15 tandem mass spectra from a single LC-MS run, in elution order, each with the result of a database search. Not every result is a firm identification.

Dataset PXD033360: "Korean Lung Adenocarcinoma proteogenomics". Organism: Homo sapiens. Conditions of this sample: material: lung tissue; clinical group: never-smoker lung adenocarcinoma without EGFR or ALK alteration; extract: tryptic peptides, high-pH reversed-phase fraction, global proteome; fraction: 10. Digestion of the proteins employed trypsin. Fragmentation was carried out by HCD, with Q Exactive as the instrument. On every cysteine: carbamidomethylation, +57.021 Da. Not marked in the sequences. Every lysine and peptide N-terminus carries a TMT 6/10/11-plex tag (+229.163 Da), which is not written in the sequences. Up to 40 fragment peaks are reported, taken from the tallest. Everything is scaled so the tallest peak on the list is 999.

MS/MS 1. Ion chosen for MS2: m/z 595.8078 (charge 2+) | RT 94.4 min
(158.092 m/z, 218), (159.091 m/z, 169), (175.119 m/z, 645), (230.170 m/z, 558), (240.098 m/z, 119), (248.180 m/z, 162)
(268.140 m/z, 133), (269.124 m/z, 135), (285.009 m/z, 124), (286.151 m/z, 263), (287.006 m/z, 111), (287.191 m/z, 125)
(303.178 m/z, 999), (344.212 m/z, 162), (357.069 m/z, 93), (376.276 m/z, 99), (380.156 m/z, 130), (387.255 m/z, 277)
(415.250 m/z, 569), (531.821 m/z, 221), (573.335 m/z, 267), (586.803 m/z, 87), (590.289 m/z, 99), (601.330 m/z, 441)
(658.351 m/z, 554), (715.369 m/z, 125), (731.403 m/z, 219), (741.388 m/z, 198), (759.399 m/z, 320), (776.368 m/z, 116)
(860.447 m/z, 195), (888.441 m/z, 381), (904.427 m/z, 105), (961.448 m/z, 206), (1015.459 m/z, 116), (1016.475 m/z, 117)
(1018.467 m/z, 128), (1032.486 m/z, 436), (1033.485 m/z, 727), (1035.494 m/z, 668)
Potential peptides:
- GGAWGTEQR [99%]
Monoisotopic mass: 1189.6043 Da | Matched intensity: 64% | Organism: Homo sapiens | Precursor neutral mass: 1189.601 Da | Termini: one end was not made by the enzyme
Peaks accounted for: 158.092 is y1-NH3, 159.091 is imm(W), 175.119 is y1, 230.170 is whole tag, 286.151 is y2-NH3, 287.191 is b1, 303.178 is y2, 344.212 is b2, 387.255 is a3, 415.250 is b3, 573.335 is a4, 586.803 is parent-H2O(2+), 590.289 is y5, 601.330 is b4, 658.351 is b5, 731.403 is a6, 741.388 is b6-H2O, 759.399 is b6, 776.368 is y6, 860.447 is a7, 888.441 is b7, 904.427 is y8

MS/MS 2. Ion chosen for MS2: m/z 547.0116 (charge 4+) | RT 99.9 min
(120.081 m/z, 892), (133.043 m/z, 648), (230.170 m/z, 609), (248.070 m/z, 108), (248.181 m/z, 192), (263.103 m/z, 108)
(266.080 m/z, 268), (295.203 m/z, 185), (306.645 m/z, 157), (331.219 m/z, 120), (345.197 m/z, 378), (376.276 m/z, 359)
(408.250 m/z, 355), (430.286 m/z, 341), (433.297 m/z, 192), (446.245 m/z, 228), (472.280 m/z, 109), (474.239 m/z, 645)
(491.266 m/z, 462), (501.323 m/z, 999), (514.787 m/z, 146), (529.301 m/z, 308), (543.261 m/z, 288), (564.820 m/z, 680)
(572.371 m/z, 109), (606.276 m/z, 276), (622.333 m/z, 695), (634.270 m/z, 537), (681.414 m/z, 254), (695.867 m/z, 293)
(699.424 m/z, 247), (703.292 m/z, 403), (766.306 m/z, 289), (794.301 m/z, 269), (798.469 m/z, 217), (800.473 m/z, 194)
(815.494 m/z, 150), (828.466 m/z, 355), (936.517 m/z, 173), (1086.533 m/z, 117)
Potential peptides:
- DECCFDANQPEGRK selected as M+1 [99%]
Monoisotopic mass: 2183.0141 Da | Matched intensity: 62% | Organism: Homo sapiens | Precursor neutral mass: 2184.017 Da (M+1 peak)
Peaks accounted for: 120.081 is imm(F), 133.043 is imm(C(cam)), 230.170 is whole tag, 263.103 is internal-FD, 295.203 is y3(2+), 345.197 is b1, 376.276 is y1, 408.250 is y5(2+), 446.245 is a2, 472.280 is y6(2+), 474.239 is b2, 529.301 is y7(2+), 564.820 is y8(2+), 572.371 is y3-NH3, 606.276 is a3, 622.333 is y9(2+), 634.270 is b3, 695.867 is y10(2+), 766.306 is a4, 794.301 is b4, 798.469 is y5-NH3, 815.494 is y5

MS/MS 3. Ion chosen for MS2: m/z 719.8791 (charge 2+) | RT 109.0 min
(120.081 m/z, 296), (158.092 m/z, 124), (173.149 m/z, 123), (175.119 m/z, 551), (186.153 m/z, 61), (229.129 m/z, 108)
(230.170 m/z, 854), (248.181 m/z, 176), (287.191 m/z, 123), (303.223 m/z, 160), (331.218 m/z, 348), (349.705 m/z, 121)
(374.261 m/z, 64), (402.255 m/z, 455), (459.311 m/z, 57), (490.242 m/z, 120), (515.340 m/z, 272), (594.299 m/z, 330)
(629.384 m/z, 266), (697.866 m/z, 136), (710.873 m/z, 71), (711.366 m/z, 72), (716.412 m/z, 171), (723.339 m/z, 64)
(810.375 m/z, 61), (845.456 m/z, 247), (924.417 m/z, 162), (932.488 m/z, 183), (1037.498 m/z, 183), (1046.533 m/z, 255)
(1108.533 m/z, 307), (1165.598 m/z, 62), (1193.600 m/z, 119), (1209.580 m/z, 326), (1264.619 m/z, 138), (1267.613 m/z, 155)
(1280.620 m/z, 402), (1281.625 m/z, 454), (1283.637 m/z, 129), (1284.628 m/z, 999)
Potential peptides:
- TALNSESNFAR [99%]
Monoisotopic mass: 1437.7415 Da | Matched intensity: 63% | Organism: Homo sapiens | Precursor neutral mass: 1437.744 Da | Termini: one end was not made by the enzyme
Peaks accounted for: 120.081 is imm(F), 158.092 is y1-NH3, 175.119 is y1, 229.129 is y2-NH3, 230.170 is whole tag, 303.223 is a1, 331.218 is b1, 374.261 is a2, 402.255 is b2, 490.242 is y4-NH3, 515.340 is b3, 594.299 is y5, 629.384 is b4, 710.873 is parent-H2O(2+), 711.366 is parent-NH3(2+), 716.412 is b5, 723.339 is y6, 810.375 is y7, 845.456 is b6, 924.417 is y8, 932.488 is b7, 1037.498 is y9, 1046.533 is b8, 1108.533 is y10, 1165.598 is a9, 1193.600 is b9

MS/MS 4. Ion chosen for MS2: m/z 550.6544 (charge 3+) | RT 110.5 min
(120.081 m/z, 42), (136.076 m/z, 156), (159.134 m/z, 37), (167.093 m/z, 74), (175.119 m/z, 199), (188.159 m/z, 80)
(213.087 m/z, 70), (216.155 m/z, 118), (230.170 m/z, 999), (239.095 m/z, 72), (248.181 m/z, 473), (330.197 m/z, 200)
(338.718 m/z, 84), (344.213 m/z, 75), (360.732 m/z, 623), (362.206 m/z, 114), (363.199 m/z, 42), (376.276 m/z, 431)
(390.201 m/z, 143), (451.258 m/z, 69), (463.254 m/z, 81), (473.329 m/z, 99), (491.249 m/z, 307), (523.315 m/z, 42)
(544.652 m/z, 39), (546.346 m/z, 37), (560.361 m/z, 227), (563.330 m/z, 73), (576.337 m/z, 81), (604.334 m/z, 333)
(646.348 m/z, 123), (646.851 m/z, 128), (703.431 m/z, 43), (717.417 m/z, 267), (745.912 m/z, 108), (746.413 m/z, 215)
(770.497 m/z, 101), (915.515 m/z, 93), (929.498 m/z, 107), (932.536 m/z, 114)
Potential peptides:
- CTILPDTSRK selected as M+1 [99%]
Monoisotopic mass: 1647.9384 Da | Matched intensity: 57% | Organism: Homo sapiens | Precursor neutral mass: 1648.941 Da (M+1 peak)
Peaks accounted for: 213.087 is internal-PD, 230.170 is whole tag, 360.732 is y4(2+), 362.206 is a1, 376.276 is y1, 390.201 is b1, 463.254 is a2, 491.249 is b2, 523.315 is y7(2+), 576.337 is a3, 604.334 is b3, 703.431 is y4-NH3, 717.417 is b4, 915.515 is y6-NH3, 929.498 is b6, 932.536 is y6

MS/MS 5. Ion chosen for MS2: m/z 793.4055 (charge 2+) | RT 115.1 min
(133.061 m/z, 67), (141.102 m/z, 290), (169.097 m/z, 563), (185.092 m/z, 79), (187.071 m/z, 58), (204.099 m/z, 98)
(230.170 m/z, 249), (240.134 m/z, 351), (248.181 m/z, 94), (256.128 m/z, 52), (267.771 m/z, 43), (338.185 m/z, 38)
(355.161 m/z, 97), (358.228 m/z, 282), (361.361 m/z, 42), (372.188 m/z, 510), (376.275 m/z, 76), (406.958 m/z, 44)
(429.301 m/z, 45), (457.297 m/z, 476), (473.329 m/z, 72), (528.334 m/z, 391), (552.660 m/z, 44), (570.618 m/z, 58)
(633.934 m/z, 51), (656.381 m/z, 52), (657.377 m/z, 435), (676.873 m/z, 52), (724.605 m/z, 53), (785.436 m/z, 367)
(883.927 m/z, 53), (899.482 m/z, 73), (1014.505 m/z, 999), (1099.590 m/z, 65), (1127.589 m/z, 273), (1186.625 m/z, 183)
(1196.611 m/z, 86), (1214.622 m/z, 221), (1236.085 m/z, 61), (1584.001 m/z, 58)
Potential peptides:
- QVAEQGGDLSPAAN [99%]
Monoisotopic mass: 1584.7947 Da | Matched intensity: 88% | Organism: Homo sapiens | Precursor neutral mass: 1584.796 Da | Termini: one end was not made by the enzyme
Peaks accounted for: 133.061 is y1, 141.102 is internal-PA-CO, 169.097 is internal-PA, 185.092 is internal-SP, 187.071 is y2-NH3, 204.099 is y2, 230.170 is whole tag, 240.134 is internal-PAA, 256.128 is internal-SPA, 355.161 is y4-NH3, 358.228 is b1, 372.188 is y4, 429.301 is a2, 457.297 is b2, 528.334 is b3, 657.377 is b4, 785.436 is b5, 899.482 is b7, 1014.505 is b8, 1099.590 is a9, 1127.589 is b9, 1186.625 is a10, 1196.611 is b10-H2O, 1214.622 is b10

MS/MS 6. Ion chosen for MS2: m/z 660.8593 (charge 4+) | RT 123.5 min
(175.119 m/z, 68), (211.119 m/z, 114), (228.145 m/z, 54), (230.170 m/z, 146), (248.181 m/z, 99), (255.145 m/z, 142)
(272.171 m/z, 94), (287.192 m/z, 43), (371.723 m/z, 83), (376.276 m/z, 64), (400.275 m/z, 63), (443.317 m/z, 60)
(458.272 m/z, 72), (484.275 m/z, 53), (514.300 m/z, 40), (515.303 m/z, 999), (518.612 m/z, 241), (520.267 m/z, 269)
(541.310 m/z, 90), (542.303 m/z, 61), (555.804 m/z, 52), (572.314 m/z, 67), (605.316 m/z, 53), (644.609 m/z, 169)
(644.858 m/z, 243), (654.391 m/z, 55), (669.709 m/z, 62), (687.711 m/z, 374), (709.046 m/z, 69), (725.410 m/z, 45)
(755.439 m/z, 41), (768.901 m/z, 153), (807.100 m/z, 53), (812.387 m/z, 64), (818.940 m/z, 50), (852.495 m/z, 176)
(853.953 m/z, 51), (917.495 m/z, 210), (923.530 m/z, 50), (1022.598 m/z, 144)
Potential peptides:
- GLDARPEVTRNDVAPTLM(ox)SVPR selected as M+1 [70%]
- GLDARP(ox)EVTRNDVAPTLMSVPR selected as M+1 [15%]
Localization is not certain.
Organism: Homo sapiens | Precursor neutral mass: 2639.408 Da (M+1 peak)
Peaks accounted for under the best match: 175.119 is y1, 228.145 is internal-AR, 230.170 is whole tag, 255.145 is y2-NH3, 272.171 is y2, 287.192 is b1, 371.723 is b5(2+), 400.275 is b2, 458.272 is y4, 515.303 is b3, 518.612 is b12(3+), 541.310 is y5-CH4SO, 644.609 is parent-CH4SO(4+), 644.858 is parent-CH4SO(4+) isotope, 654.391 is y6-CH4SO, 709.046 is y19(3+), 725.410 is b5-NH3, 755.439 is y7-CH4SO, 768.901 is b12-NH3(2+), 852.495 is y8-CH4SO, 853.953 is b14-NH3(2+), 923.530 is y9-CH4SO, 1022.598 is y10-CH4SO

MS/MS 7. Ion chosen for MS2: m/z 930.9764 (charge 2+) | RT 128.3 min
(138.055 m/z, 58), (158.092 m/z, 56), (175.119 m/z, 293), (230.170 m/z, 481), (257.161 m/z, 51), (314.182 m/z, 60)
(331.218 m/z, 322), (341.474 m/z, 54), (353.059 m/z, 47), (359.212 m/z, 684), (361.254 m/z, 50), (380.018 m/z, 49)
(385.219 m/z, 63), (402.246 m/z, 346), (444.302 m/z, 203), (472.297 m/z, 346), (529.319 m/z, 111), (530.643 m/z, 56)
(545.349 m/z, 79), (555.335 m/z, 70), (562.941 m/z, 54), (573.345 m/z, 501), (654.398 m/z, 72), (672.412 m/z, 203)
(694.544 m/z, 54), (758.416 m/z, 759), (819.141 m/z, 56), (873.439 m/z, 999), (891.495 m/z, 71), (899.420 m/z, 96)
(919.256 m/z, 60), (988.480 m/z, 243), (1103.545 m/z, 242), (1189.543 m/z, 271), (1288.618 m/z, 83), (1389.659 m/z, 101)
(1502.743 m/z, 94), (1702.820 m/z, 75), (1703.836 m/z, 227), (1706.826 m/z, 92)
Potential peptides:
- ELTVSNN(deam)DINEAGVR [98%]
Monoisotopic mass: 1859.9428 Da | Matched intensity: 81% | Organism: Homo sapiens | Precursor neutral mass: 1859.938 Da
Peaks accounted for: 158.092 is y1-NH3, 175.119 is y1, 230.170 is whole tag, 257.161 is y2-NH3, 314.182 is y3-NH3, 331.218 is a1, 359.212 is b1, 385.219 is y4-NH3, 402.246 is y4, 444.302 is a2, 472.297 is b2, 545.349 is a3, 555.335 is b3-H2O, 573.345 is b3, 654.398 is b4-H2O, 672.412 is b4, 758.416 is y7, 873.439 is y8, 1103.545 is b8, 1189.543 is y11, 1288.618 is y12, 1389.659 is y13, 1502.743 is y14

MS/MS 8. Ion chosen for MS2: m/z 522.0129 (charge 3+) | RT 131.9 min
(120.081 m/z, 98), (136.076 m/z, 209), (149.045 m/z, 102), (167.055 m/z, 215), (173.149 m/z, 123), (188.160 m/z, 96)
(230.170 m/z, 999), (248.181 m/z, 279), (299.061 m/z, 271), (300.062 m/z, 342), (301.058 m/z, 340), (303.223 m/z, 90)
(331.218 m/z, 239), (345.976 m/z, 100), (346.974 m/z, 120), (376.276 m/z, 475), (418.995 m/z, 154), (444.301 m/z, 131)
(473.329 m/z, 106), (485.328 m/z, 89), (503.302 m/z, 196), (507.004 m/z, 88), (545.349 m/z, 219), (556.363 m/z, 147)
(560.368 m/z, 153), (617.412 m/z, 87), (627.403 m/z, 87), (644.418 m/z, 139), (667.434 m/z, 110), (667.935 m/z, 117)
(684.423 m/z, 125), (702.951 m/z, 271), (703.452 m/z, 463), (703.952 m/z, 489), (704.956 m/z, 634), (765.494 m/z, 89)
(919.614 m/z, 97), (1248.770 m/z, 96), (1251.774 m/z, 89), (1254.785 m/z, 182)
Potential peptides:
- TLTVWKK selected as M+1 [98%]
Monoisotopic mass: 1562.0164 Da | Matched intensity: 30% | Organism: Homo sapiens | Precursor neutral mass: 1563.017 Da (M+1 peak)
Peaks accounted for: 230.170 is whole tag, 303.223 is a1, 331.218 is b1, 376.276 is y1, 444.301 is b2, 545.349 is b3, 560.368 is y5(2+), 644.418 is b4, 919.614 is y3

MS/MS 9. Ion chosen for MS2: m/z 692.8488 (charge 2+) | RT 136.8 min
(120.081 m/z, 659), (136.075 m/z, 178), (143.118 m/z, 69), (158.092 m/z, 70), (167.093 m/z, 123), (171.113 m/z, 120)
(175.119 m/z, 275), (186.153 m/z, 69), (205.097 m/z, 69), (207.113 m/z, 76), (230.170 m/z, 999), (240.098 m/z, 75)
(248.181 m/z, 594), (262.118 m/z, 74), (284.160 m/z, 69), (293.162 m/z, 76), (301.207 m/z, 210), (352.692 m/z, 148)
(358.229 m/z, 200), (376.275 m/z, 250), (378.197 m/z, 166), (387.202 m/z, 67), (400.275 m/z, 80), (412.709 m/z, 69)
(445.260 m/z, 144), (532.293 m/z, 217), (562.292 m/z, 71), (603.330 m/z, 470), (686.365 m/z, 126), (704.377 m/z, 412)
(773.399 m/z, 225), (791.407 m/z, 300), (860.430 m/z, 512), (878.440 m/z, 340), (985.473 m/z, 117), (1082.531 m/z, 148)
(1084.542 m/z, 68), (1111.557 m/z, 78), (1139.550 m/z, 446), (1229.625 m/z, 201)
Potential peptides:
- QSSATSSFGGLGG [99%]
Monoisotopic mass: 1383.6833 Da | Matched intensity: 65% | Organism: Homo sapiens | Precursor neutral mass: 1383.683 Da | Termini: one end was not made by the enzyme
Peaks accounted for: 120.081 is imm(F), 143.118 is internal-GL-CO, 171.113 is internal-GL, 205.097 is internal-FG, 230.170 is whole tag, 262.118 is internal-FGG, 358.229 is b1, 445.260 is b2, 532.293 is b3, 603.330 is b4, 686.365 is b5-H2O, 704.377 is b5, 773.399 is b6-H2O, 791.407 is b6, 860.430 is b7-H2O, 878.440 is b7, 1082.531 is b9, 1111.557 is a10, 1139.550 is b10

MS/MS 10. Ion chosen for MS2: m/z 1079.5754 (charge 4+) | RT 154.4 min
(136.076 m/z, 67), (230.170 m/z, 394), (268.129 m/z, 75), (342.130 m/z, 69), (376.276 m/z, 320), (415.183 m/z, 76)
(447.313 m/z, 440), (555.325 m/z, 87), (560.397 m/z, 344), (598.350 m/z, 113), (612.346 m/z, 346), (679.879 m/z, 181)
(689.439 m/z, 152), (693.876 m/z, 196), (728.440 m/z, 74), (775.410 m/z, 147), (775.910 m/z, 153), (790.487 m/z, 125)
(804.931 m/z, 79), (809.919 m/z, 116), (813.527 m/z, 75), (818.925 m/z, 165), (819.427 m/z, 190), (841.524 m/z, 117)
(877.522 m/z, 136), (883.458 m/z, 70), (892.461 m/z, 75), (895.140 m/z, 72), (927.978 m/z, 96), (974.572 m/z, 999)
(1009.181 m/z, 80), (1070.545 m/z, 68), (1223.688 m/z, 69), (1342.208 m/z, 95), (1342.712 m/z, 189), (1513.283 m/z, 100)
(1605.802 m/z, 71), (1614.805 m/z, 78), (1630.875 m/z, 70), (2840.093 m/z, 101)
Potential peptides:
- RGWVLGPNNYYSFASQQQKPEDTTIPSTELAK selected as M+2 [70%]
- RGWVLGPNNYYSFASQQ(deam)QKPEDTTIPSTELAK selected as M+1 [10%]
- RGWVLGPNNYYSFASQQQ(deam)KPEDTTIPSTELAK selected as M+1 [10%]
- RGWVLGPNNYYSFASQ(deam)QQKPEDTTIPSTELAK selected as M+1 [10%]
Either deamidation, or the instrument picked a heavier isotope.
Organism: Homo sapiens | Precursor neutral mass: 4314.272 Da (M+2 peak)
Peaks accounted for under the best match: 136.076 is imm(Y), 230.170 is whole tag, 342.130 is internal-PED, 376.276 is y1, 415.183 is internal-PSTE, 447.313 is y2, 555.325 is b8(2+), 560.397 is y3, 612.346 is b9(2+), 689.439 is y4, 693.876 is b10(2+), 728.440 is b4, 775.410 is b11(2+), 775.910 is b11(2+) isotope, 790.487 is y5, 809.919 is b12-H2O(2+), 813.527 is a5, 818.925 is b12(2+), 819.427 is b12(2+) isotope, 841.524 is b5, 877.522 is y6, 883.458 is b13-H2O(2+), 892.461 is b13(2+), 895.140 is b19(3+), 927.978 is b14(2+), 974.572 is y7, 1223.688 is b9, 1342.208 is b19(2+), 1342.712 is b19(2+) isotope, 1630.875 is y13

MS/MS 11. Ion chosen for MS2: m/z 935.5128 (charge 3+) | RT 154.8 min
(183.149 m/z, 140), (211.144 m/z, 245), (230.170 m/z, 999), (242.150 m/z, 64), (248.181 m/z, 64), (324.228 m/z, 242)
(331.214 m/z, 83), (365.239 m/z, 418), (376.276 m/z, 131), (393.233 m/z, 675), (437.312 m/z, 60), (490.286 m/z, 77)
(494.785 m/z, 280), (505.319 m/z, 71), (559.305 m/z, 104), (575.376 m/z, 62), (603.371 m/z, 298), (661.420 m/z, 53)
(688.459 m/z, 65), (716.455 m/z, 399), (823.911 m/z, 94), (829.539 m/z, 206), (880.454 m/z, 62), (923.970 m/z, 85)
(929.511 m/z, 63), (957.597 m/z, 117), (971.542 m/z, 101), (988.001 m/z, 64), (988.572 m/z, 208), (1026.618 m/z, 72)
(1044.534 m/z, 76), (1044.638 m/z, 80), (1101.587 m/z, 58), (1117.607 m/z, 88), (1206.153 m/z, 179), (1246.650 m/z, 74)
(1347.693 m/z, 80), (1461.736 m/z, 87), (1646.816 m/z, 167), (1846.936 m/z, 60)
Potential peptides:
- YPLLLQSIGQNTEEPTEREK selected as M+1 [99%]
Monoisotopic mass: 2802.5169 Da | Matched intensity: 98% | Organism: Homo sapiens | Precursor neutral mass: 2803.517 Da (M+1 peak)
Peaks accounted for: 183.149 is internal-PL-CO, 211.144 is internal-PL, 230.170 is whole tag, 242.150 is internal-LQ, 324.228 is internal-PLL, 331.214 is y3(2+), 365.239 is a1, 376.276 is y1, 393.233 is b1, 437.312 is internal-PLLL, 490.286 is b2, 494.785 is y6(2+), 505.319 is y2, 559.305 is y7(2+), 575.376 is a3, 603.371 is b3, 661.420 is y3, 688.459 is a4, 716.455 is b4, 823.911 is y12(2+), 829.539 is b5, 880.454 is y13(2+), 923.970 is y14(2+), 929.511 is parent-NH3(3+), 957.597 is b6, 971.542 is y6-NH3, 988.001 is y15(2+), 988.572 is y6, 1026.618 is b7-H2O, 1044.534 is y16(2+), 1044.638 is b7, 1117.607 is y7, 1206.153 is y19(2+), 1246.650 is y8, 1347.693 is y9, 1461.736 is y10, 1646.816 is y12, 1846.936 is y14

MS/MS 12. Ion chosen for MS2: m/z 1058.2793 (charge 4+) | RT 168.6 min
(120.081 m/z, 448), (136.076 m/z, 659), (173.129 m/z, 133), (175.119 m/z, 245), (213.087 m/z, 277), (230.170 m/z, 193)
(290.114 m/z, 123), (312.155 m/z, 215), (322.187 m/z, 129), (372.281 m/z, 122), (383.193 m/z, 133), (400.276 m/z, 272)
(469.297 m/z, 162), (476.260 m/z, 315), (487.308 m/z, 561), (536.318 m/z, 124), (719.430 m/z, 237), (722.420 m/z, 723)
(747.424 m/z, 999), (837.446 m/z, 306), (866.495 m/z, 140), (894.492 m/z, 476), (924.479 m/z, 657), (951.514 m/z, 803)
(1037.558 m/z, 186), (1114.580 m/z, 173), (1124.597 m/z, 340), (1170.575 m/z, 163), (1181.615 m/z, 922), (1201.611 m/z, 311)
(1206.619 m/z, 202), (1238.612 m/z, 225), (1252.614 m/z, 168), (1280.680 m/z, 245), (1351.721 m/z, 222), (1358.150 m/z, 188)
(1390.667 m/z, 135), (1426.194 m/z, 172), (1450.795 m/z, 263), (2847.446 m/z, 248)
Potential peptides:
- GISPYFGYSIAGNM(ox)DLDRNSYPDVAVGSLSDSVTIFR selected as M+1 [60%]
- GISPYFGYSIAGNMDLDRNSYP(ox)DVAVGSLSDSVTIFR selected as M+1 [10%]
- GISPYFGYSIAGNM(ox)DLDRN(deam)SYPDVAVGSLSDSVTIFR [10%]
Organism: Homo sapiens | Precursor neutral mass: 4229.088 Da (M+1 peak)
Peaks accounted for under the best match: 120.081 is imm(F), 136.076 is imm(Y), 175.119 is y1, 213.087 is internal-PD, 230.170 is whole tag, 312.155 is internal-PDV, 322.187 is y2, 372.281 is a2, 383.193 is internal-PDVA, 400.276 is b2, 469.297 is b3-H2O, 487.308 is b3, 536.318 is y4, 719.430 is a5, 722.420 is y6, 747.424 is b5, 837.446 is y7, 866.495 is a6, 894.492 is b6, 924.479 is y8, 951.514 is b7, 1037.558 is y9, 1114.580 is b8, 1124.597 is y10, 1181.615 is y11, 1201.611 is b9, 1280.680 is y12, 1351.721 is y13, 1450.795 is y14

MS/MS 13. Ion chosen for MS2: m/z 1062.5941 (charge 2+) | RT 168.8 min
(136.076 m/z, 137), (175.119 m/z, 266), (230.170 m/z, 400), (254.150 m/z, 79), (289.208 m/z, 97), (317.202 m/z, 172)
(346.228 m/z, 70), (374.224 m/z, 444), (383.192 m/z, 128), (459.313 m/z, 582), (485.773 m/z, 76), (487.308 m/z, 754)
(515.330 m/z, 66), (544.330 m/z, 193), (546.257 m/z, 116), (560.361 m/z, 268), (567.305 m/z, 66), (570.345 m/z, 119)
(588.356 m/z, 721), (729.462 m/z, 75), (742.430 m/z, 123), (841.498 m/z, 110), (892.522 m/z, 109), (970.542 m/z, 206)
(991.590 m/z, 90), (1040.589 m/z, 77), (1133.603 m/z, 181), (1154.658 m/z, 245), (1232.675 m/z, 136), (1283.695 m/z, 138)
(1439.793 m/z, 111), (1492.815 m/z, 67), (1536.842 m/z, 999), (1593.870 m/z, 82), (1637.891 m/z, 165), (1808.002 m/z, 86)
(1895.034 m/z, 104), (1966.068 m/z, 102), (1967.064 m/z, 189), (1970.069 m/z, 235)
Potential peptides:
- SGLTPGVEYVYTIQVLR [99%]
Monoisotopic mass: 2123.1829 Da | Matched intensity: 86% | Organism: Homo sapiens | Precursor neutral mass: 2123.174 Da | Termini: one end was not made by the enzyme
Peaks accounted for: 136.076 is imm(Y), 175.119 is y1, 230.170 is whole tag, 254.150 is internal-PGV, 289.208 is a1, 317.202 is b1, 346.228 is a2, 374.224 is b2, 383.192 is internal-PGVE, 459.313 is a3, 487.308 is b3, 515.330 is y4, 546.257 is internal-PGVEY, 560.361 is a4, 570.345 is b4-H2O, 588.356 is b4, 729.462 is y6, 742.430 is b6, 841.498 is b7, 892.522 is y7, 970.542 is b8, 991.590 is y8, 1133.603 is b9, 1154.658 is y9, 1232.675 is b10, 1283.695 is y10, 1439.793 is y12, 1536.842 is y13, 1637.891 is y14, 1808.002 is y16

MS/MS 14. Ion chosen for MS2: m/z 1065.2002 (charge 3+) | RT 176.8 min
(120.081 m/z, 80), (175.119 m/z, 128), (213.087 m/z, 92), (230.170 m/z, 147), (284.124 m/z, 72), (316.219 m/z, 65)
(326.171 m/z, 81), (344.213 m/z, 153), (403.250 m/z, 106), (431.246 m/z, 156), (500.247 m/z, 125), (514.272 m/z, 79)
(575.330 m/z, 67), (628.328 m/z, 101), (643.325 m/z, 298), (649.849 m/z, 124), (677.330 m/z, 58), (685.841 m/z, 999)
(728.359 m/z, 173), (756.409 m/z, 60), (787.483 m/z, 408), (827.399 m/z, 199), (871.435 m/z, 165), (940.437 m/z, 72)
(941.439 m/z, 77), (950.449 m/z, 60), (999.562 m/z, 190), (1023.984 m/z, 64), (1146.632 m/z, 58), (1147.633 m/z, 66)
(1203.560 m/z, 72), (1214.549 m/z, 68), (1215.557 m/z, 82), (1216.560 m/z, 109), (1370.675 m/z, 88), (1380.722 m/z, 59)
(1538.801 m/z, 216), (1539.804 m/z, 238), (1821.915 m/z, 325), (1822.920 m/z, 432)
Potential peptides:
- NSPDLDRVEDPADSASFFPDLVWTLR selected as M+2 [99%]
Monoisotopic mass: 3190.5774 Da | Matched intensity: 87% | Organism: Homo sapiens | Precursor neutral mass: 3192.579 Da (M+2 peak)
Peaks accounted for: 120.081 is imm(F), 175.119 is y1, 213.087 is internal-PD, 230.170 is whole tag, 284.124 is internal-DPA, 316.219 is a1, 326.171 is internal-PDL, 344.213 is b1, 403.250 is a2, 431.246 is b2, 500.247 is internal-DLDR, 514.272 is b7(2+), 575.330 is y4, 628.328 is b9(2+), 643.325 is b4, 677.330 is b10-NH3(2+), 685.841 is b10(2+), 756.409 is b5, 787.483 is y6, 827.399 is b13(2+), 871.435 is b6, 941.439 is b16-NH3(2+), 999.562 is y8, 1146.632 is y9, 1147.633 is y9 isotope, 1370.675 is b10, 1380.722 is y11, 1538.801 is y13, 1539.804 is y13 isotope, 1821.915 is y16, 1822.920 is y16 isotope

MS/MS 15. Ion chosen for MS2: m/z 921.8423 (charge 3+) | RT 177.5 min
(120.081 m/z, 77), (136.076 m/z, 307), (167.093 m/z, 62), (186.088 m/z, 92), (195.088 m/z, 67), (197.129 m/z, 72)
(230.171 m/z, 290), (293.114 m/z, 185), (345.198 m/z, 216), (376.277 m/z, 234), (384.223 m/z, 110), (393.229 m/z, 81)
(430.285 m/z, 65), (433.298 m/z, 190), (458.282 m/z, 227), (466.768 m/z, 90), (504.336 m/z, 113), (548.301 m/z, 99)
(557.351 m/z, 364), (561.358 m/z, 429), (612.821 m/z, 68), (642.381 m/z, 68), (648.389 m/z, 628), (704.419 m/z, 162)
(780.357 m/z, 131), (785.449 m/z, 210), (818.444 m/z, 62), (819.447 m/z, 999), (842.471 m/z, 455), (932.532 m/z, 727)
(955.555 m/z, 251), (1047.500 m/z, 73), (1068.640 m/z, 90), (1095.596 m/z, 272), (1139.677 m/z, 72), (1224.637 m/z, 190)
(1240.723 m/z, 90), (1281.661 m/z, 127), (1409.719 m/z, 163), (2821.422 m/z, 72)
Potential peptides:
- DLVFDIYEGQITAILGHSGAGK selected as M+1 [99%]
Monoisotopic mass: 2761.5056 Da | Matched intensity: 91% | Organism: Homo sapiens | Precursor neutral mass: 2762.505 Da (M+1 peak)
Peaks accounted for: 120.081 is imm(F), 136.076 is imm(Y), 167.093 is internal-GH-CO, 186.088 is internal-GQ, 195.088 is internal-GH, 230.171 is whole tag, 293.114 is internal-YE, 345.198 is b1, 376.277 is y1, 384.223 is y6-H2O(2+), 393.229 is y6(2+), 430.285 is a2, 433.298 is y2, 458.282 is b2, 504.336 is y3, 557.351 is b3, 561.358 is y4, 648.389 is y5, 704.419 is b4, 785.449 is y6, 819.447 is b5, 842.471 is y7, 932.532 is b6, 955.555 is y8, 1068.640 is y9, 1095.596 is b7, 1139.677 is y10, 1224.637 is b8, 1240.723 is y11, 1281.661 is b9, 1409.719 is b10